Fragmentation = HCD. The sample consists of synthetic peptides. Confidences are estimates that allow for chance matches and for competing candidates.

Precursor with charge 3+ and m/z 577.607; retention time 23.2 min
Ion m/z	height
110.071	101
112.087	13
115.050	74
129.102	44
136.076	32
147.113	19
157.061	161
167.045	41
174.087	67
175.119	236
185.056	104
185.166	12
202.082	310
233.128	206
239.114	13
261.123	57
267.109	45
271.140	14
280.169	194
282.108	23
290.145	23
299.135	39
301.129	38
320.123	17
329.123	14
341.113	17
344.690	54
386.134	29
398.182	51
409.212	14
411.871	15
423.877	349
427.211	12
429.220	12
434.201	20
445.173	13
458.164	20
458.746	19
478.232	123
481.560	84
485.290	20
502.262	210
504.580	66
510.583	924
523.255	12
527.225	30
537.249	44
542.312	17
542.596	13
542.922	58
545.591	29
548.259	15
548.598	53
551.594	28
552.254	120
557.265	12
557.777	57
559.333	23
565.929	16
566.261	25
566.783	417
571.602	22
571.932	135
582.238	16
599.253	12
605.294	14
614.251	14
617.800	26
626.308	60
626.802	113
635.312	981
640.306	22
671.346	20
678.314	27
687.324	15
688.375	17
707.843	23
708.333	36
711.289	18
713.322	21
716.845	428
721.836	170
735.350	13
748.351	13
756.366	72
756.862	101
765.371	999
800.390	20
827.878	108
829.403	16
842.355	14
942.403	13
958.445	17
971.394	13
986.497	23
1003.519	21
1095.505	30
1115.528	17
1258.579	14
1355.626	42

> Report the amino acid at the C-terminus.
R (arginine).

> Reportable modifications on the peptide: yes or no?
No, nothing to report.

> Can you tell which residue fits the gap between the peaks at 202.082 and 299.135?
The separation is 97.053, consistent with proline (P) at residue mass 97.053.

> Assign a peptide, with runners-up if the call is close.
- SNPYHESVEELRDR, probability 0.99

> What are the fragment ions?
175.12 y1
290.15 y2
559.33 y4
280.17 y4^2
688.38 y5
344.69 y5^2
409.21 y6^2
458.75 y7^2
1003.52 y8
502.26 y8^2
566.78 y9^2
635.31 y10^2
716.85 y11^2
478.23 y11^3
765.37 y12^2
510.58 y12^3
548.60 y13^3
202.08 b2
299.14 b3
599.25 b5
429.22 y3-NH3
671.35 y5-NH3
800.39 y6-NH3
986.50 y8-NH3
1115.53 y9-NH3
557.78 y9-H2O^2
626.31 y10-H2O^2
626.80 y10-NH3^2
707.84 y11-H2O^2
708.33 y11-NH3^2
756.37 y12-H2O^2
756.86 y12-NH3^2
185.06 b2-NH3
282.11 b3-NH3
445.17 b4-NH3
174.09 a2
271.14 a3
571.60 p-H2O^3
571.93 p-NH3^3
233.13 int. PY-CO
239.11 int. HE-CO
261.12 int. PY
267.11 int. HE
301.13 int. YH
398.18 int. PYH
527.23 int. PYHE
713.32 int. PYHESV
110.07 H immonium
112.09 R-NH3 immonium
136.08 Y immonium